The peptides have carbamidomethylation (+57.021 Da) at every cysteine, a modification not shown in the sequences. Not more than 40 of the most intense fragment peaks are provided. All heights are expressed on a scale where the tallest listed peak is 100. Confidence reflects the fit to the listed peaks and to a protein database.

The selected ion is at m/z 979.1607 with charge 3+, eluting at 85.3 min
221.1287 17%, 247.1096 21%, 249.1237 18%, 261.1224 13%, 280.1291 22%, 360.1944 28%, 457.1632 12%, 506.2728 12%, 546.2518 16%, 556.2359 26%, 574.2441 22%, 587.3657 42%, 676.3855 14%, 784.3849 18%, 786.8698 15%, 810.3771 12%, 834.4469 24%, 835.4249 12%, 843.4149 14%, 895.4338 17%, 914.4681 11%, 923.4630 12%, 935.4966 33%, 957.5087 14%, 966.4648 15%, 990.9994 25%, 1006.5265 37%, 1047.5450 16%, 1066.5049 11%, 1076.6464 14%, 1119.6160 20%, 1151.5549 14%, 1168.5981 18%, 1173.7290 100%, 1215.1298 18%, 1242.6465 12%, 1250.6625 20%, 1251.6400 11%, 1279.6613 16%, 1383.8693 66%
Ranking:
1. ALMVHEELNNKPYVINDLLGAGYTFN (high)
Calculated mass: 2934.4586 Da
Mass error: +0.6 ppm
Matched intensity: 14%
Bonds covered: 7 of 25
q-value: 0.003
Stretches of unproven order: A1-E7, P12-D17, L19-T24, F25-N26
Interpreted peaks: y2 +FN 280.1291; b7 810.3771; b8 +L 923.4630; b10 +NN 1151.5549; b11 +K 1279.6613; b17^2 990.9994; b18^2 +L 1047.5450

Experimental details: The sample analysed here came from Ectocarpus siliculosus. Sample conditions: strain: Ec32; material: histones from isolated nuclei; extract: acid-extracted histones, SDS-PAGE gel band, protease digest. Proteins were digested with trypsin. The instrument was Q Exactive HF-X, and the fragmentation method was HCD.